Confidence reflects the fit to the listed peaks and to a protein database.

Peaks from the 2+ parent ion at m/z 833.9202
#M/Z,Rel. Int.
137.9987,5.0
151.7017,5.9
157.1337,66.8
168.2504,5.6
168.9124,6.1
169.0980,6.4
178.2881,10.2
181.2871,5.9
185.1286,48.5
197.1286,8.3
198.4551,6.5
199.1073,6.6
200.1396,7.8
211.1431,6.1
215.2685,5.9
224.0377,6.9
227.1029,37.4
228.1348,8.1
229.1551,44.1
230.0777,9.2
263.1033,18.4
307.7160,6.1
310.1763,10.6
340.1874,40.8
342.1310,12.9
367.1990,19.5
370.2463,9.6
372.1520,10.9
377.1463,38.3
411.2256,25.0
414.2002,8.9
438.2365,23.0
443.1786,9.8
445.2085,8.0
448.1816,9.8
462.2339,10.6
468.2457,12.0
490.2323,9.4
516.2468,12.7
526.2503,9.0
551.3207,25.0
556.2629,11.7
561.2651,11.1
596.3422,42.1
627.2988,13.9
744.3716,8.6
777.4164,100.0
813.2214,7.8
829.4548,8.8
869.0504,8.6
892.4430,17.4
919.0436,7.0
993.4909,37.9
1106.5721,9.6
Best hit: AIFDNITDPELAGKY
Confidence: confident
Formula: C76H115N17O25
Theoretical neutral mass: 1665.8250 Da
Mass error: +0.5 ppm
Matched intensity: 71%
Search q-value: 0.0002
Protein match: Probable arginine kinase F46H5.3 (F46H5.3, Q10454)
Location: 194-208
Taxon: Caenorhabditis elegans
Order not shown by the fragments: A1-I2, F3-N5, P9-E10, K14-Y15
Ions assigned: a(2) at 157.1337 | b(2) at 185.1286 | internal PE-CO at 199.1073 | internal NI-CO at 200.1396 | internal PE at 227.1029 | internal NI at 228.1348 | internal DN at 230.0777 | internal FD at 263.1033 | y(2) at 310.1763 | internal PEL at 340.1874 | internal DPE at 342.1310 | y(3) at 367.1990 | internal LAGK at 370.2463 | internal FDN at 377.1463 | internal PELA at 411.2256 | y(4) at 438.2365 | internal TDPE at 443.1786 | internal PELAG at 468.2457 | internal IFDN at 490.2323 | y(5) at 551.3207 | b(5) at 561.2651 | internal PELAGK at 596.3422 | y(7) at 777.4164 | y(8) at 892.4430 | y(9) at 993.4909 | y(10) at 1106.5721

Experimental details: Sample from Caenorhabditis elegans. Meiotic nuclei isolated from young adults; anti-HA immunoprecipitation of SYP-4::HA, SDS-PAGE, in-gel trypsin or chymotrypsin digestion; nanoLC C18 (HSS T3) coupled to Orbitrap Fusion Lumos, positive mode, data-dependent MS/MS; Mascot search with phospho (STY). Sample conditions: strain: syp-4::ha(ie29); gfp::cosa-1(meIs8); genotype: HA-tagged SYP-4, GFP-tagged COSA-1; material: meiotic nuclei from germline; time: young adult (48 hours after L1); medium: peptone-enriched nematode growth medium with E. coli OP50; treatment: bait: anti-HA antibody (SYP-4::HA); extract: anti-HA immunoprecipitation, in-gel digestion. The protease used was chymotrypsin.